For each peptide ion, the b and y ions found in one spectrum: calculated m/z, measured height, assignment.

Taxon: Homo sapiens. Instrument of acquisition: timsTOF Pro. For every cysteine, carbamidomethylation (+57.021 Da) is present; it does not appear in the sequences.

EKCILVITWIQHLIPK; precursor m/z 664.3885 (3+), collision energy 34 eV
244.1656 : 69.8% "y2"
258.1448 : 26.4% "b2"
266.1334 : 52.7% "b4++"
357.2496 : 52.7% "y3"
418.1755 : 100.0% "b3"
424.7713 : 52.7% "y7++"
470.3337 : 29.5% "y4"
479.2755 : 44.2% "b8++"
517.8109 : 20.9% "y8++"
531.2595 : 9.3% "b4"
568.3348 : 24.8% "y9++"
607.3926 : 33.3% "y5"
624.8768 : 41.1% "y10++"
644.3436 : 55.0% "b5"
730.9530 : 41.9% "y12++"
735.4512 : 37.2% "y6"
743.4120 : 17.1% "b6"
761.4160 : 34.9% "b12++"
817.9580 : 38.0% "b13++"
848.5353 : 20.9% "y7"
856.4961 : 15.5% "b7"
874.5000 : 17.8% "b14++"
957.5438 : 20.2% "b8"
1034.6146 : 33.3% "y8"
1135.6622 : 16.3% "y9"
1143.6230 : 17.8% "b9"
1248.7463 : 65.1% "y10"

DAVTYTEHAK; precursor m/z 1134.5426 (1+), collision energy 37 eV
355.2088 : 100.0% "y3"
387.1874 : 19.7% "b4"
484.2514 : 57.8% "y4"
585.2991 : 63.4% "y5"
748.3624 : 29.6% "y6"
917.4000 : 40.8% "b8"
988.4371 : 15.5% "b9"
1019.5156 : 64.8% "y9"

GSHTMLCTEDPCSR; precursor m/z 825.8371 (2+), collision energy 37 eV
282.1197 : 33.1% "b3"
383.1674 : 100.0% "b4"
514.2078 : 30.9% "b5"
519.2344 : 98.5% "y4"
627.2919 : 99.3% "b6"
634.2614 : 27.2% "y5"
763.3040 : 44.1% "y6"
787.3226 : 28.7% "b7"
864.3516 : 30.9% "y7"
1017.4128 : 9.6% "b9"
1024.3822 : 38.2% "y8"
1132.4398 : 22.8% "b10"
1137.4663 : 66.2% "y9"
1268.5068 : 7.4% "y10"
1369.5544 : 21.3% "y11"